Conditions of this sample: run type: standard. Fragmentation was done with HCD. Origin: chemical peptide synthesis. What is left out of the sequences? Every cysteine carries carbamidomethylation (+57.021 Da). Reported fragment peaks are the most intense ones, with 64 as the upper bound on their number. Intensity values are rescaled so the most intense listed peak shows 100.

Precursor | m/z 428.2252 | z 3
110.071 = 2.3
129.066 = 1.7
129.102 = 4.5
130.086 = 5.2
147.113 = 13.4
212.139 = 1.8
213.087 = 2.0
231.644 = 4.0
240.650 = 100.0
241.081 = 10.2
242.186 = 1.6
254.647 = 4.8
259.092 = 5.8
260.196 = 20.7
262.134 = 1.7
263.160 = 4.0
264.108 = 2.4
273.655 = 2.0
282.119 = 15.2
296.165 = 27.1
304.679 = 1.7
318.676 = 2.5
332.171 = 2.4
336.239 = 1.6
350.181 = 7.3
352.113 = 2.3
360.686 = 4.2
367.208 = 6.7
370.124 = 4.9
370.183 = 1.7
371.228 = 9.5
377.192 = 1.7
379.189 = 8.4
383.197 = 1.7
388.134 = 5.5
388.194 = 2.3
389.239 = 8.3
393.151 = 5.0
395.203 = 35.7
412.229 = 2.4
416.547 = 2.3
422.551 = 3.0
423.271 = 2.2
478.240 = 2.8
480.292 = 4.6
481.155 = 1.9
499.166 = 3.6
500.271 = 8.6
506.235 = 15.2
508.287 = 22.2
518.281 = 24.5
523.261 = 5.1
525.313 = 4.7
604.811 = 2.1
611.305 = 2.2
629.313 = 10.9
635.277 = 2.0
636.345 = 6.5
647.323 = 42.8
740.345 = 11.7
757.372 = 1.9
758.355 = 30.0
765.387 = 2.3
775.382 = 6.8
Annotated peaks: 110.071 is imm. H | 129.102 is y1-H2O | 130.086 is y1-NH3 | 147.113 is y1 | 241.081 is int. EE-H2O | 242.186 is y2-H2O | 254.647 is b5++ | 259.092 is int. EE | 260.196 is y2 | 264.108 is b3-H2O | 282.119 is b3 | 318.676 is b6++ | 367.208 is a4 | 370.124 is int. EEE-H2O | 371.228 is y3-H2O | 377.192 is b4-H2O | 379.189 is y6-H2O++ | 383.197 is b7++ | 388.134 is int. EEE | 388.194 is y6++ | 389.239 is y3 | 395.203 is b4 | 422.551 is prec-NH3+++ | 480.292 is a5 | 500.271 is y4-H2O | 508.287 is b5 | 518.281 is y4 | 604.811 is y10-NH3++ | 629.313 is y5-H2O | 636.345 is b6 | 647.323 is y5 | 757.372 is y6-H2O | 758.355 is y6-NH3 | 765.387 is b7 | 775.382 is y6
ID: GSHLIQEEEIK
Assignment confidence: very high, 99%
Mods: none
Molecular formula: C55H91N15O20
Monoisotopic mass: 1281.6565 Da
Precursor mass error: -2.1 ppm
Matched intensity: 60%